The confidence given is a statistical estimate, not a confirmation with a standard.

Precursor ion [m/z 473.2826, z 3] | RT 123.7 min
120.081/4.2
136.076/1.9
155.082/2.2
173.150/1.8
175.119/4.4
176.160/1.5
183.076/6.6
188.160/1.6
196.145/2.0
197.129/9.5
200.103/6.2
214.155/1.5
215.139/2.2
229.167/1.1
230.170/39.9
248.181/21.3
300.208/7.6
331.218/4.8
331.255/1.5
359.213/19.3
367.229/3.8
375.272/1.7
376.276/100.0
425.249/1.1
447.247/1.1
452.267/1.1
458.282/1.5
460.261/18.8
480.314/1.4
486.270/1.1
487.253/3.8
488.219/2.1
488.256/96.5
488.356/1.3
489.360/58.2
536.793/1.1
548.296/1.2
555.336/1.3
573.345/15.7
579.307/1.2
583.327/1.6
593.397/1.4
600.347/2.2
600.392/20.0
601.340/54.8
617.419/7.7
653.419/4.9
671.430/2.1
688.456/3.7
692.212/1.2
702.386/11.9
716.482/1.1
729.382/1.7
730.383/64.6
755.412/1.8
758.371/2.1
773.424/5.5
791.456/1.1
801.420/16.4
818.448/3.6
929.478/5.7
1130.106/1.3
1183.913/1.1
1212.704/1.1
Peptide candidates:
- (+229.16)-EELEAQLK(+229.16): 80%
- (+229.16)-EEIEAQIK(+229.16): 15%
The I/L forms fit the peaks equally well.
Neutral mass: 1416.826 Da
Labelled peaks, assuming the first:
| m/z | ion |
|---|---|
| 200.103 | AQ internal |
| 230.170 | whole tag |
| 331.218 | a1 |
| 359.213 | b1 |
| 376.276 | y1 |
| 460.261 | a2 |
| 488.256 | b2 |
| 489.360 | y2 |
| 573.345 | a3 |
| 583.327 | b3-H2O |
| 600.392 | y3-NH3 |
| 601.340 | b3 |
| 617.419 | y3 |
| 671.430 | y4-NH3 |
| 688.456 | y4 |
| 702.386 | a4 |
| 730.383 | b4 |
| 773.424 | a5 |
| 801.420 | b5 |
| 929.478 | b6 |

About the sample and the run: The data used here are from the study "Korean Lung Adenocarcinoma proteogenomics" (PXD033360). The sample comes from Homo sapiens. Sample conditions: material: lung tissue; clinical group: never-smoker lung adenocarcinoma without EGFR or ALK alteration; extract: tryptic peptides, high-pH reversed-phase fraction, global proteome; fraction: 19. Proteolysis was carried out with trypsin. Recorded with HCD fragmentation (instrument: Q Exactive).